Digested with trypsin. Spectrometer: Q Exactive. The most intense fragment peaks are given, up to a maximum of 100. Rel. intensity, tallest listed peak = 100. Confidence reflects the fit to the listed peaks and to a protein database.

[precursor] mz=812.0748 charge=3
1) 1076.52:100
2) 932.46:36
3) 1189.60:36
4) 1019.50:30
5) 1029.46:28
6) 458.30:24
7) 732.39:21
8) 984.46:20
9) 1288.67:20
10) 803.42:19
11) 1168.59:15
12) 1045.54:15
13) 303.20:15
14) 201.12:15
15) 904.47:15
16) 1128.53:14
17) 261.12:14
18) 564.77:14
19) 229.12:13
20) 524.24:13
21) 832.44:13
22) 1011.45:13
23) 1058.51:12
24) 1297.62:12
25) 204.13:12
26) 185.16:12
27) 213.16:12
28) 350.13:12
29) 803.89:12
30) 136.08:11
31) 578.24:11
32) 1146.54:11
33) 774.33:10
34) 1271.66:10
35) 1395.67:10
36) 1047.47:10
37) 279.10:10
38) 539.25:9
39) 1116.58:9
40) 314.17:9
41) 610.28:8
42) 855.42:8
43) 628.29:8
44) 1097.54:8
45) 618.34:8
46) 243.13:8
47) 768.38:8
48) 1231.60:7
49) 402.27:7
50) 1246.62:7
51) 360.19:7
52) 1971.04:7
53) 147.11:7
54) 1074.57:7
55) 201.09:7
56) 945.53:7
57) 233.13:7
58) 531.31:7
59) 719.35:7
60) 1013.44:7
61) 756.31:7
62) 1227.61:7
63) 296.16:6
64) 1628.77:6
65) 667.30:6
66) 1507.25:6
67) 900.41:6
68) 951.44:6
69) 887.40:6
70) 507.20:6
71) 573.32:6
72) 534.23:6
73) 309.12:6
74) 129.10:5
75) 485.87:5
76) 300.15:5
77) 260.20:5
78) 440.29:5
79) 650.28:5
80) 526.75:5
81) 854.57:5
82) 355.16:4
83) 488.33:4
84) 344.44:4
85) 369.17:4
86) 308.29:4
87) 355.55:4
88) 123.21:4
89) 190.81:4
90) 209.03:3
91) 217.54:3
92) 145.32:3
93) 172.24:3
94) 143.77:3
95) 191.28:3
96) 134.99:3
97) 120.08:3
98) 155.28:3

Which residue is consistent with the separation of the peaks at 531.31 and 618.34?
Gap 87.03: serine (S), residue mass 87.03.

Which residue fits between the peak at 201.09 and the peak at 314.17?
Observed 113.08, residue mass 113.08, matched to leucine or isoleucine (L/I).

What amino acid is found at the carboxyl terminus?
Lysine (K).

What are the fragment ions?
mz,ion
147.11,y1
204.13,y2
303.20,y3
402.27,y4
531.31,y5
618.34,y6
732.39,y7
803.42,y8
904.47,y9
1019.50,y10
1076.52,y11
1189.60,y12
1288.67,y13
201.09,b2
314.17,b3
628.29,b6
1047.47,b10
1146.54,b11
129.10,y1-H2O
1058.51,y11-H2O
296.16,b3-H2O
539.25,b5-H2O
610.28,b6-H2O
667.30,b7-H2O
1029.46,b10-H2O
1128.53,b11-H2O
185.16,internal VI-CO
201.12,internal TV
213.16,internal VI
229.12,internal EV
243.13,internal LE
120.08,imm(F)

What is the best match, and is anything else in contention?
1. EALENAGFNTVVIGDTANSEVVGK [99%]

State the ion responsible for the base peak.
m/z 1076.52 = y11; the last 11 residues (GDTANSEVVGK), charge 1+.